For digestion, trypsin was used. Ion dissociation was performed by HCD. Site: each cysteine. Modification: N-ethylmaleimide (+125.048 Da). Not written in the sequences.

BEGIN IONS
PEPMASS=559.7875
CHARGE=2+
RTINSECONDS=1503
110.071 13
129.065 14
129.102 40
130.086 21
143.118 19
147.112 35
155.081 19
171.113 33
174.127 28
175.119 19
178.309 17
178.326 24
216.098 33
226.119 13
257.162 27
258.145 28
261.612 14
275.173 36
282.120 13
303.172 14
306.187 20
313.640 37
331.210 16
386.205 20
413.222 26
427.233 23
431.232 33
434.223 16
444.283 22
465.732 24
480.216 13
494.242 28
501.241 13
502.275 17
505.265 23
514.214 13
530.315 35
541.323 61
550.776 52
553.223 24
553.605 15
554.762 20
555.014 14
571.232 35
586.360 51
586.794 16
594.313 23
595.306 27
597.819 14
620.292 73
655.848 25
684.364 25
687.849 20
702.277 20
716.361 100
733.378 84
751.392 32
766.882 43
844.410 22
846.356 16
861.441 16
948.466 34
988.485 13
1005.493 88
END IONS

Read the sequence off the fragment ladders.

The precursor ion at m/z 559.7875 carries charge 2+, so its neutral mass is 1117.560 Da.

y-ion series, C-terminus onward, starting at 19.018 (water plus a proton):
y1 147.112: +128.094 = K
y2 275.173: +128.061 = Q
y4 505.265: +230.092 = maybe E + T, or M + V; order not shown
y5 620.292: +115.027 = D
y6 733.378: +113.086 = L/I
y7 861.441: +128.063 = Q
y8 948.466: +87.025 = S
y9 1005.493: +57.027 = G
From the last y ion to the intact peptide (MH+): 113.07 = L/I

b ladder from the N-terminus, baseline proton = 1.007:
b2 171.113: +170.106 = maybe A + V, or G + L/I; order not shown
b3 258.145: +87.032 = S
b4 386.205: +128.060 = Q
b 844.410: +458.205 = a stretch that the mass alone does not identify
Mass difference, last b ion to MH+ minus H2O: 256.15 = maybe K + Q; order not shown

From these steps alone: LGSQLD[230.092]QK. L = Leu or Ile.

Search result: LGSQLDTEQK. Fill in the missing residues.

Gap 230.092 -> TE (230.090)
Its calculated mass is 1117.562 Da, and the precursor gives 1117.560.

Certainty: 99%
What each peak is: y1-H2O (129.10) | y1-NH3 (130.09) | a2 (143.12) | y1 (147.11) | b2 (171.11) | y2-H2O (257.16) | b3 (258.15) | y2 (275.17) | b4 (386.21) | y8-H2O(2+) (465.73) | y9-H2O(2+) (494.24) | y4 (505.27) | y5 (620.29) | y6-NH3 (716.36) | y6 (733.38) | b8 (844.41) | y7 (861.44) | y8 (948.47) | y9 (1005.49)